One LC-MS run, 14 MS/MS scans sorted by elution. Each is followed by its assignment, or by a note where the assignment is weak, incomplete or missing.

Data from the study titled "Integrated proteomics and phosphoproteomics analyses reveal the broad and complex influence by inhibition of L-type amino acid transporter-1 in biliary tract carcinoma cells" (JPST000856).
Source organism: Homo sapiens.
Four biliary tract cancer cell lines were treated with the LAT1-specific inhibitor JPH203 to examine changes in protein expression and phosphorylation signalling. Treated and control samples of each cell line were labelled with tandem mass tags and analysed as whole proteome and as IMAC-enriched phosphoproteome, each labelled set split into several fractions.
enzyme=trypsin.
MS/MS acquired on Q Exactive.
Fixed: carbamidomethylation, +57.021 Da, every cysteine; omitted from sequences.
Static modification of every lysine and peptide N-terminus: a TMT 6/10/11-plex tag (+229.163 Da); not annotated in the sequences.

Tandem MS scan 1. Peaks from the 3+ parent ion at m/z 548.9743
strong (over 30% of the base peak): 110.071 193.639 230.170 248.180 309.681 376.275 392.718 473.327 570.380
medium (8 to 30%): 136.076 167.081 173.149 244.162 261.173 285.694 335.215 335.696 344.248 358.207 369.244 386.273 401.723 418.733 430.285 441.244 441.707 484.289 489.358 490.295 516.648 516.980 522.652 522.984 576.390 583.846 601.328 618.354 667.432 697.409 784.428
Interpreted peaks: 376.275 y1+ +K, 489.358 y2+ +L, 576.390 y3+ +S, 386.273 b1+ +R, 193.639 b1++, 244.162 b2++ +T, 335.215 b4-H3PO4++, 230.170 whole tag
Match: RTIS[Phospho]QSSSLK
Match probability: 85%
Alternatives: RTISQSS[Phospho]SLK (5%)
The fragments leave the site open.
Mods: phosphorylation on S4
Bonds covered: 5 of 9
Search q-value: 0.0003
Species: Homo sapiens

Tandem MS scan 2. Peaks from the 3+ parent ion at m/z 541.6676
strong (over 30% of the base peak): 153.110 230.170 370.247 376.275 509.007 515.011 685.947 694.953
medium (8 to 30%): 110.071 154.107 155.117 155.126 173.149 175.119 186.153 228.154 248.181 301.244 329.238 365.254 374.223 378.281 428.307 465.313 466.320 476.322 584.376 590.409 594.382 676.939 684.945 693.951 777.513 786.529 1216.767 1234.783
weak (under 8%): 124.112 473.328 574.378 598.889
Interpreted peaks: 376.275 y1+ +K, 473.328 y2+ +P, 574.378 y3+ +T, 466.320 y4++ +K, 329.238 b1+ +V, 598.889 y7-H3PO4++, 594.382 b4-H3PO4+, 476.322 b5-H3PO4++, 301.244 a1+, 509.007 prec-H3PO4+++, 230.170 whole tag
Match: VPVS[Phospho]KTPK
Match probability: 95%
Mods: phosphorylation on S4
Bonds covered: 5 of 7
Species: Homo sapiens

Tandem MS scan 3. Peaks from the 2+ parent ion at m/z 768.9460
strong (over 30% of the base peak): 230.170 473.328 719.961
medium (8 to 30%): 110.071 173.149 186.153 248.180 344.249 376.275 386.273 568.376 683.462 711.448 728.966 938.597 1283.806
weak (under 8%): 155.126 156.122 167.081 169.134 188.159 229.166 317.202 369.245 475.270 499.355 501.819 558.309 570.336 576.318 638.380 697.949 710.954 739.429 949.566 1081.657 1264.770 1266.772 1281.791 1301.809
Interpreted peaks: 376.275 y1+ +K, 473.328 y2+ +P, 683.462 y4+ +PL, 576.318 y8++, 386.273 b1+ +R, 499.355 b2+ +L, 568.376 b3-H2O+, 719.961 prec-H3PO4++, 230.170 whole tag
Match: RLSST[Phospho]PLPK
Match probability: 35%
Alternatives: RLS[Phospho]STPLPK (35%); RLSS[Phospho]TPLPK (25%)
The fragments leave the site open.
Species: Homo sapiens

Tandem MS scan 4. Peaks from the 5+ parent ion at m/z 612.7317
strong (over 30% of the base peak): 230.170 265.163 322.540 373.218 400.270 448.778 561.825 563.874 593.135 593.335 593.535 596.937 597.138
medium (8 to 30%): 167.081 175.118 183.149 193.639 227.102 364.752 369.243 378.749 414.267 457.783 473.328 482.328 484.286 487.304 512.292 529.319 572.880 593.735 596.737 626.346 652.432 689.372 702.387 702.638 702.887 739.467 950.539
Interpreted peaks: 175.118 y1+ +R, 373.218 y3+ +PT, 529.319 y4+ +R, 265.163 y4++, 484.286 y8++, 689.372 y15+++, 193.639 b1++ +R, 378.749 b5++, 414.267 b6++ +A, 512.292 y4-NH3+, 950.539 y8-NH3+, 482.328 b2-NH3+, 652.432 b4-NH3+, 739.467 b5-NH3+, 448.778 b7-H3PO4++, 561.825 b9-H3PO4++, 593.135 prec-H3PO4^5, 227.102 int. PE, 487.304 int. EK, 230.170 whole tag, 593.335 prec-H3PO4^5 iso1, 593.535 prec-H3PO4^5 iso2, 593.735 prec-H3PO4^5 iso3
Match: RILGSAS[Phospho]PEEEQEKPILDRPTR
Match probability: 90%
Mods: phosphorylation on S7
Bonds covered: 8 of 21
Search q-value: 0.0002
Species: Homo sapiens

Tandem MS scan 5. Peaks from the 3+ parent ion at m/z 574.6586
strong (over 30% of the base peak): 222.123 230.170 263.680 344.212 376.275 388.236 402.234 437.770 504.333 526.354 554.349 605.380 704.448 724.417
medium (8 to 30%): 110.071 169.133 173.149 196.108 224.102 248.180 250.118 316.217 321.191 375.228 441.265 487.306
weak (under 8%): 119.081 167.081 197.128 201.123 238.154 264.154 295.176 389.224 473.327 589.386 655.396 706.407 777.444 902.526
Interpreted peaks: 376.275 y1+ +K, 504.333 y2+ +Q, 605.380 y3+ +T, 704.448 y4+ +V, 344.212 b1+ +N, 441.265 b2+ +P, 554.349 b3+ +I, 655.396 b4+ +T, 487.306 y2-NH3+, 724.417 b5-H3PO4+, 316.217 a1+, 526.354 a3+, 169.133 int. PV-CO, 197.128 int. PV, 201.123 int. VT, 230.170 whole tag
Match: NPITS[Phospho]PVVTQK
Match probability: 98%
Mods: phosphorylation on S5
Bonds covered: 8 of 10
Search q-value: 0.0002
Species: Homo sapiens

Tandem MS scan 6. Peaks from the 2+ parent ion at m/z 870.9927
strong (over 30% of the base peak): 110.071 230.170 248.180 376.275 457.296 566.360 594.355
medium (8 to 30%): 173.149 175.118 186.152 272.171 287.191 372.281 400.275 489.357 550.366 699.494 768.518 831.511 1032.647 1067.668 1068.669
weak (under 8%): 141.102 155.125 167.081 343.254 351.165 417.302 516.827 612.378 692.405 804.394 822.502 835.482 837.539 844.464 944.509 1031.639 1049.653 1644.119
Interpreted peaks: 376.275 y1+ +K, 489.357 y2+ +L, 699.494 y4+ +PL, 287.191 b1+ +G, 400.275 b2+ +L, 457.296 b3+ +G, 594.355 b4+ +H, 768.518 y5-H3PO4+, 1049.653 y8-H3PO4+, 944.509 b8-H3PO4+, 372.281 a2+, 566.360 a4+, 110.071 immonium H, 230.170 whole tag
Match: GLGHPPSS[Phospho]PLLK
Match probability: 85%
Alternatives: GLGHPPS[Phospho]SPLLK (10%)
The fragments leave the site open.
Mods: phosphorylation on S8
Bonds covered: 7 of 11
Species: Homo sapiens

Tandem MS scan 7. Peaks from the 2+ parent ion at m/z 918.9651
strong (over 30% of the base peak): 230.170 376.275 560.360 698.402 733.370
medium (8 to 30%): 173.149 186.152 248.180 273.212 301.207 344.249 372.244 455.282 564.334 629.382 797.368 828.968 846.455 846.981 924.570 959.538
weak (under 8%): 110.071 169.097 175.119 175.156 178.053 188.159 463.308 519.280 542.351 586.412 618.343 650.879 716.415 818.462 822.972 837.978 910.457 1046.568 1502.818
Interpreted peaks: 376.275 y1+ +K, 463.308 y2+ +S, 560.360 y3+ +P, 301.207 b1+ +A, 372.244 b2+ +A, 519.280 b3+ +M[Oxidation], 797.368 b5+ +YD, 910.457 b6+ +I, 542.351 y3-H2O+, 629.382 y4-H3PO4+, 716.415 y5-H3PO4+, 455.282 b3-CH4SO+, 618.343 b4-CH4SO+, 733.370 b5-CH4SO+, 846.455 b6-CH4SO+, 959.538 b7-CH4SO+, 1046.568 b8-CH4SO+, 273.212 a1+, 344.249 a2+, 230.170 whole tag
Match: AAM[Oxidation]YDIISS[Phospho]PSK
Match probability: 90%
Alternatives: AAM[Oxidation]YDIIS[Phospho]SPSK (10%)
The fragments leave the site open.
Mods: oxidation on M3 and phosphorylation on S9
Bonds covered: 8 of 11
Species: Homo sapiens

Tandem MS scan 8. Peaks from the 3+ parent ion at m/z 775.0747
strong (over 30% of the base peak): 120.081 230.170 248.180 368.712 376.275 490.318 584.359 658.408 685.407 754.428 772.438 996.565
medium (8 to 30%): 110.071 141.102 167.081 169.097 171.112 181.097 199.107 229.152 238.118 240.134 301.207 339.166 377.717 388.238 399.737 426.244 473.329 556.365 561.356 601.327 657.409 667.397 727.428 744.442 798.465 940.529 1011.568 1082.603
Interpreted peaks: 376.275 y1+ +K, 490.318 y2+ +N, 561.356 y3+ +A, 658.408 y4+ +P, 301.207 b1+ +A, 388.238 b2+ +S, 584.359 b4+ +PV, 685.407 b5+ +T, 772.438 b6+ +S, 940.529 b8+ +PA, 1011.568 b9+ +A, 1082.603 b10+ +A, 727.428 y5-H3PO4+, 798.465 y6-H3PO4+, 399.737 y6-H3PO4++, 996.565 y8-H3PO4+, 667.397 b5-H2O+, 754.428 b6-H2O+, 556.365 a4+, 657.409 a5+, 744.442 a6+, 141.102 int. PA-CO, 169.097 int. PA, 171.112 int. PT-CO, 181.097 int. PT-H2O, 199.107 int. PT, 240.134 int. PAA, 120.081 immonium F, 230.170 whole tag
Match: ASPVTSPAAAFPTAS[Phospho]PANK
Match probability: 99%
Mods: phosphorylation on S15
Bonds covered: 12 of 18
Species: Homo sapiens

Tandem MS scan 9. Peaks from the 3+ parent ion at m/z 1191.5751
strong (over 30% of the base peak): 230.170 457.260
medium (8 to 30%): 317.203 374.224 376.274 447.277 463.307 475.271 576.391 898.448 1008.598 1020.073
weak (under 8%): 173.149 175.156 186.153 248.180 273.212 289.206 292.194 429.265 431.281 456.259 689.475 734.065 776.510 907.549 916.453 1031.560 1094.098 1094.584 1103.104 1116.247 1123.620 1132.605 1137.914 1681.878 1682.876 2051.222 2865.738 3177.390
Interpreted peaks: 376.274 y1+ +K, 463.307 y2+ +S, 576.391 y3+ +L, 689.475 y4+ +L, 776.510 y5+ +S, 907.549 y6+ +M, 1008.598 y7+ +T, 1123.620 y8+ +D, 1681.878 y14+, 1020.073 y15++ +K, 317.203 b1+ +S, 374.224 b2+ +G, 475.271 b3+ +T, 457.260 b3-H2O+, 898.448 b7-H3PO4+, 289.206 a1+, 447.277 a3+, 230.170 whole tag, 1682.876 y14+ iso1
Match: SGTPT[Phospho]QDEM[Oxidation]M[Oxidation]DKPTSSSVDTMSLLSK
Match probability: 55%
Alternatives: SGT[Phospho]PTQDEM[Oxidation]M[Oxidation]DKPTSSSVDTMSLLSK (40%)
The fragments leave the site open.
Species: Homo sapiens

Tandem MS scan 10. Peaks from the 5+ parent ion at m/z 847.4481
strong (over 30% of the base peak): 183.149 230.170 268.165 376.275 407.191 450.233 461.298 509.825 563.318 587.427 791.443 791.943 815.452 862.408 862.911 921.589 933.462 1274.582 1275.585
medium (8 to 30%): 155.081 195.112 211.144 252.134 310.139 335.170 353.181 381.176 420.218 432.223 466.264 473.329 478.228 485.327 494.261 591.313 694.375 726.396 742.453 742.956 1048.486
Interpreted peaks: 420.218 y4+, 933.462 y9+, 1048.486 y10+ +D, 1274.582 y12+ +PE, 862.408 y17++, 587.427 b1+ +K, 791.443 b11++, 921.589 b5-H3PO4+, 461.298 b5-H3PO4++, 509.825 b6-H3PO4++, 742.453 b11-H3PO4++, 252.134 int. PPG, 268.165 int. PLG, 310.139 int. PPD, 353.181 int. PPSA, 381.176 int. PPDA, 407.191 int. PPPD, 450.233 int. PPPSA, 466.264 int. PPSAL, 478.228 int. PPPDA, 494.261 int. PPDAL, 563.318 int. PPPSAL, 591.313 int. PPPDAL, 230.170 whole tag, 742.956 b11-H3PO4++ iso1, 791.943 b11++ iso1, 862.911 y17++ iso1, 1275.585 y12+ iso1
Match: KPPGT[Phospho]PPPSALPLGAPPPDALPPGPTPEDSPSLETGSR
Match probability: 60%
Alternatives: other (40%)

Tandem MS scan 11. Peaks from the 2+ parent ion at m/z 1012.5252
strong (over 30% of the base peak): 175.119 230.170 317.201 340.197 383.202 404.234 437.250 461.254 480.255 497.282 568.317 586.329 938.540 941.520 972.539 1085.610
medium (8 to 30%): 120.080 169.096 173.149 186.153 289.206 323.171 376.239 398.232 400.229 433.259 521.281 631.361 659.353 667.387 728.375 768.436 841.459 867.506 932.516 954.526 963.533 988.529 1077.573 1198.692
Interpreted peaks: 175.119 y1+ +R, 400.229 y4+ +PGA, 497.282 y5+ +P, 568.317 y6+ +A, 667.387 y7+ +V, 768.436 y8+ +T, 867.506 y9+ +V, 938.540 y10+ +A, 1085.610 y11+ +F, 1198.692 y12+ +L, 317.201 b1+ +S, 404.234 b2+ +S, 461.254 b3+ +G, 659.353 b5+ +PT, 383.202 y4-NH3+, 480.255 y5-NH3+, 728.375 b6-H3PO4+, 841.459 b7-H3PO4+, 988.529 b8-H3PO4+, 289.206 a1+, 376.239 a2+, 433.259 a3+, 631.361 a5+, 963.533 prec-H3PO4++, 169.096 int. AP, 323.171 int. APPG, 120.080 immonium F, 230.170 whole tag
Match: SSGPTS[Phospho]LFAVTVAPPGAR
Match probability: 98%
Mods: phosphorylation on S6
Bonds covered: 14 of 17
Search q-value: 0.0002
Species: Homo sapiens

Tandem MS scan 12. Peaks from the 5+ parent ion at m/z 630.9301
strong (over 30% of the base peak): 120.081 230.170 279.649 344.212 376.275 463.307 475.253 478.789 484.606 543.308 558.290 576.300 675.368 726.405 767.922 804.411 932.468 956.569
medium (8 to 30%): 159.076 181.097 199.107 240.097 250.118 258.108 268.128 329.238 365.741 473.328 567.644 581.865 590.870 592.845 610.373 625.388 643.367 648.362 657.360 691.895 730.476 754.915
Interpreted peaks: 730.476 y4+, 365.741 y4++, 956.569 y6+ +PE, 478.789 y6++, 543.308 y7++ +E, 592.845 y8++ +V, 643.367 y9++ +T, 691.895 y10++ +P, 344.212 b1+ +N, 475.253 b2+ +M, 576.300 b3+ +T, 675.368 b4+ +V, 804.411 b5+ +E, 932.468 b6+ +Q, 726.405 y11-H3PO4++, 558.290 b3-H2O+, 657.360 b4-H2O+, 159.076 int. TG, 181.097 int. PT-H2O, 199.107 int. PT, 240.097 int. EQ-H2O, 258.108 int. EQ, 230.170 whole tag
Match: NMTVEQLLTGSPTS[Phospho]PTVEPEKPTR
Match probability: 80%
Alternatives: NMTVEQLLTGS[Phospho]PTSPTVEPEKPTR (10%)
The fragments leave the site open.
Species: Homo sapiens

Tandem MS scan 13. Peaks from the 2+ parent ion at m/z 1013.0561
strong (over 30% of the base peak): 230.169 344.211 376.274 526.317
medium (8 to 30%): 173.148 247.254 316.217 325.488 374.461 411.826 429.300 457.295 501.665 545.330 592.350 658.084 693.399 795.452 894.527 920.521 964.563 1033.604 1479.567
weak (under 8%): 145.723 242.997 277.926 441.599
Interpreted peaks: 376.274 y1+ +K, 592.350 y3+ +SE, 693.399 y4+ +T, 920.521 y6+ +NI, 1033.604 y7+ +I, 344.211 b1+ +N, 457.295 b2+ +L, 526.317 b3-H3PO4+, 795.452 b6-H3PO4+, 894.527 b7-H3PO4+, 316.217 a1+, 429.300 a2+, 230.169 whole tag
Match: NLS[Phospho]PTAVINITSEK
Match probability: 98%
Mods: phosphorylation on S3
Bonds covered: 7 of 13
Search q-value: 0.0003
Species: Homo sapiens

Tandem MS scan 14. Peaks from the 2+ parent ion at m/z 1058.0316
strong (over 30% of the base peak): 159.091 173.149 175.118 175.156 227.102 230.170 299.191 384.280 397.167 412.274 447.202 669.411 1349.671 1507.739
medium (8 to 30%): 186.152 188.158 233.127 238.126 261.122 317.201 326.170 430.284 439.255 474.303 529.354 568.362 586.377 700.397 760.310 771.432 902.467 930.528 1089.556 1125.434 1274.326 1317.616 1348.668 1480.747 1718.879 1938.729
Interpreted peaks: 175.118 y1+ +R, 474.303 y4+ +VIS, 700.397 y6+ +PE, 771.432 y7+ +A, 902.467 y8+ +M, 1348.668 y11+ +PYW, 317.201 b1+ +S, 430.284 b2+ +L, 529.354 b3+ +V, 586.377 b4+ +G, 412.274 b2-H2O+, 568.362 b4-H2O+, 669.411 b5-H3PO4+, 326.170 int. PEV, 439.255 int. PEVI, 447.202 int. PYW, 159.091 immonium W, 230.170 whole tag
Match: SLVGT[Phospho]PYWMAPEVISR
Match probability: 98%
Mods: phosphorylation on T5
Bonds covered: 10 of 15
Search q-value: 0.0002